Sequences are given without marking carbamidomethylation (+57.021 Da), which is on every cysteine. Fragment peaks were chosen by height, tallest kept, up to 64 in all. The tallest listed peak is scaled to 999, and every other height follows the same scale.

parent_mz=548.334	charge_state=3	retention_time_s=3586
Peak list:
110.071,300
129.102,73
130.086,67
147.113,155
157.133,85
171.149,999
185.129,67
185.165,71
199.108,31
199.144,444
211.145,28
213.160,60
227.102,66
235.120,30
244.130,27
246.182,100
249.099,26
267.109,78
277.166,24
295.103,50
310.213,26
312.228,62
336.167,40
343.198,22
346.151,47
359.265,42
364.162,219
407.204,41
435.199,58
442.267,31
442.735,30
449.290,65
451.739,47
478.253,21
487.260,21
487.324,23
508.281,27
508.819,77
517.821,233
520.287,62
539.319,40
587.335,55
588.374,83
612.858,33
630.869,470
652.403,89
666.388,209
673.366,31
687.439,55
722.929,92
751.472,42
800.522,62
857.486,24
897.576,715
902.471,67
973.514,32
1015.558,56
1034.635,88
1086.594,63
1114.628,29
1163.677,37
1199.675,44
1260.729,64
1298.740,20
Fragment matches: 147.113 y(1) +K; 246.182 y(2) +V; 359.265 y(3) +L; 487.324 y(4) +Q; 588.374 y(5) +T; 687.439 y(6) +V; 800.522 y(7) +L; 897.576 y(8) +P; 449.290 y(8)^2; 1034.635 y(9) +H; 517.821 y(9)^2; 1163.677 y(10) +E; 1260.729 y(11) +P; 630.869 y(11)^2; 666.388 y(12)^2 +A; 722.929 y(13)^2 +L; 199.144 b(2) +VV; 312.228 b(3) +L; 129.102 y(1)-H2O; 130.086 y(1)-NH3; 508.819 y(9)-H2O^2; 171.149 a(2); 157.133 internal LA-CO; 185.129 internal LA; 185.165 internal VL-CO; 199.108 internal PE-CO; 211.145 internal PL; 213.160 internal VL; 227.102 internal PE; 235.120 internal HP; 249.099 internal EH-H2O; 267.109 internal EH; 310.213 internal PLV; 343.198 internal TQL; 346.151 internal PEH-H2O; 364.162 internal PEH; 435.199 internal APEH; 442.267 internal LVTQ; 539.319 internal PLVTQ; 652.403 internal PLVTQL; 673.366 internal PEHPLV; 110.071 imm. H
First choice: VVLAPEHPLVTQLVK
Probability correct: 0.99
Matched intensity: 87%
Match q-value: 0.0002
Protein match: Leucine--tRNA ligase (leuS, A0A857DHK9)
Taxon: Dehalobacter restrictus
Observed mass: 1641.980 Da
Termini: one end was not made by the enzyme
Order taken from the database: none

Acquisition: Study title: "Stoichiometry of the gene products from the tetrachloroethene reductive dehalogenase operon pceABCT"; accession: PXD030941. Biological source: Dehalobacter restrictus. Protease for the digest: trypsin. Fragment spectra were generated by HCD and measured on Orbitrap Exploris 480.